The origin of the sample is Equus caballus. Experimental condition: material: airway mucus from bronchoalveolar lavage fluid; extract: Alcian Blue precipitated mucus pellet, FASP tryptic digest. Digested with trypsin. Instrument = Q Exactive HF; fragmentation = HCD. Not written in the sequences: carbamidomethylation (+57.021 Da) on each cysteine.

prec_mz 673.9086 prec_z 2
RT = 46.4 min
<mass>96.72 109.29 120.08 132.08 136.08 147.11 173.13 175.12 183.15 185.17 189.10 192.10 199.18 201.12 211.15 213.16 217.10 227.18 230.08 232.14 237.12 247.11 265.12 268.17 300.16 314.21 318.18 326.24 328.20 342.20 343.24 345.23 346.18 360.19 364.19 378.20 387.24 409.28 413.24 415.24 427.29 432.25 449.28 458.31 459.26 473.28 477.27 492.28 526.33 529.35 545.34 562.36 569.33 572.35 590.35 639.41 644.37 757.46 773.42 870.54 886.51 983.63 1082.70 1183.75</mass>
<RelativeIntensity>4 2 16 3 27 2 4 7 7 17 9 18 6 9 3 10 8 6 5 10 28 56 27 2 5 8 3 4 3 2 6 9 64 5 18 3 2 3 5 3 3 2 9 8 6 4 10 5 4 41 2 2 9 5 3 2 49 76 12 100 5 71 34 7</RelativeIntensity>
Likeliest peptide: YTVILLDALLGR (confidence 0.99)
Theoretical neutral mass: 1345.7969 Da | Share of listed intensity explained: 83% | Cleavages seen: 11 of 11 | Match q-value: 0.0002
Annotation:
136.08	Imm-Y
173.13	TV-CO internal
175.12	y1
185.17	VI-CO internal
199.18	IL-CO internal
201.12	TV internal
213.16	VI internal
227.18	IL internal
232.14	y2
237.12	a2
247.11	b2-H2O
265.12	b2
300.16	LDA internal
314.21	TVI internal
326.24	VIL internal
328.20	y3-NH3
342.20	LLD internal
345.23	y3
346.18	b3-H2O
364.19	b3
413.24	LLDA internal
427.29	TVIL internal
449.28	a4
458.31	y4
459.26	b4-H2O
477.27	b4
529.35	y5
562.36	a5
572.35	b5-H2O
590.35	b5
644.37	y6
757.46	y7
870.54	y8
983.63	y9
1082.70	y10
1183.75	y11